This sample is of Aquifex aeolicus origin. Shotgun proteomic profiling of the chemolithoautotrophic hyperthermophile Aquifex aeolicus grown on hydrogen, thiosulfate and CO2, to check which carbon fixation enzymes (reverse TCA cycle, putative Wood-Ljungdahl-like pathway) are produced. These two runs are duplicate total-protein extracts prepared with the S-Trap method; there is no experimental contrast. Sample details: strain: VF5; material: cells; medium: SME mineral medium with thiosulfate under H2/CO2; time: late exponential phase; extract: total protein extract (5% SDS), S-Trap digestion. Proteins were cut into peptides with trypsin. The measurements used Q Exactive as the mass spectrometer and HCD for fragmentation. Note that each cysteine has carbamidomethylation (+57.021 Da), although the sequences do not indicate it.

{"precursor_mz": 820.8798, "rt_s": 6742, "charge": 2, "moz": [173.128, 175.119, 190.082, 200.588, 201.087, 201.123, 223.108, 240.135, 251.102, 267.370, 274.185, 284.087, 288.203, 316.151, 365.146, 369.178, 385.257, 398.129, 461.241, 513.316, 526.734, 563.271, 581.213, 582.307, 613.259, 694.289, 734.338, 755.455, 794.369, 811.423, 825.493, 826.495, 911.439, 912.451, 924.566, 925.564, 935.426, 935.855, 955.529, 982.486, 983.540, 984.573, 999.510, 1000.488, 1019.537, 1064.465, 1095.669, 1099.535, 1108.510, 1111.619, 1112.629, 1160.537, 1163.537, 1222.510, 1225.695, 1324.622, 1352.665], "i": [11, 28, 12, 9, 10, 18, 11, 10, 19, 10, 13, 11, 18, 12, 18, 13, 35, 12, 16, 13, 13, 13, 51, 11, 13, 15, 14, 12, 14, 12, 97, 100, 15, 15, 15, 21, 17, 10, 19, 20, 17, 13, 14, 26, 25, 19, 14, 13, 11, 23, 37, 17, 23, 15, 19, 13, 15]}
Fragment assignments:
175.119 → y1
1163.537 → y10
1064.465 → y9
251.102 → b2
365.146 → b3
935.426 → y8
694.289 → y6
1099.535 → y10-CH4SO
223.108 → a2
Suggested sequence: SYNIVELQDM[+15.9949]AGER - 0.90
Modifications: oxidation on M10; Formula: C68H109N19O26S; Intensity explained: 15%; Backbone bonds with an ion: 7 of 13; Neutral mass: 1639.745 Da; Stretches of unproven order: S1-Y2, L7-Q8, D9-E13